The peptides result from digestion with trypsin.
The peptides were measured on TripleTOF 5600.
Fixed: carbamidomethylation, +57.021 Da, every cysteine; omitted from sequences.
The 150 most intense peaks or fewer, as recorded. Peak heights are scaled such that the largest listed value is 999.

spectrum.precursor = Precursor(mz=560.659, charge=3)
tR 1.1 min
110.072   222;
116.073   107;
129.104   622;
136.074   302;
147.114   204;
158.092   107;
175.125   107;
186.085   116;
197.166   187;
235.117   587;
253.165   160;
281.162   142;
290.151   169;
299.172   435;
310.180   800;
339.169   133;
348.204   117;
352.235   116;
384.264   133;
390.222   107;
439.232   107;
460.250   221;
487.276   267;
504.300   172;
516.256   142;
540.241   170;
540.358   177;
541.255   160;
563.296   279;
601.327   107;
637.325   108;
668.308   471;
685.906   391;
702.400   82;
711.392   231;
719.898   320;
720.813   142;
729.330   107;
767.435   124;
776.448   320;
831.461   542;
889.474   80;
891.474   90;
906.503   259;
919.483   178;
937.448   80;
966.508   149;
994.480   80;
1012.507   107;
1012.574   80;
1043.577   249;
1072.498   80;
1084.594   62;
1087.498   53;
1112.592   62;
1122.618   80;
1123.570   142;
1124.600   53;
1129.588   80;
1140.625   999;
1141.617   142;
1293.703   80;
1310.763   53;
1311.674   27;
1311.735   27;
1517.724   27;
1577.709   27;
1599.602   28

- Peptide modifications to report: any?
  No, none to report.

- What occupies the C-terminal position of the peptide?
  Lysine (K)

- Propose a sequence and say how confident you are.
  {"KIQGIPHLRPTEYK": 0.99}

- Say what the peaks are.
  [(1140.625, "y9"), (310.180, "y2"), (129.104, "y1-H2O"), (299.172, "int. IQG"), (685.906, "b12 2+"), (719.898, "y12 2+"), (776.448, "y13 2+"), (136.074, "Y immonium"), (906.503, "y7"), (1043.577, "y8"), (711.392, "y12-NH3 2+"), (110.072, "H immonium"), (147.114, "y1"), (540.358, "b5"), (767.435, "b13 2+"), (348.204, "int. IPH"), (352.235, "b3-H2O"), (637.325, "y5"), (889.474, "y7-NH3"), (1122.618, "y9-H2O"), (1293.703, "y11-NH3")]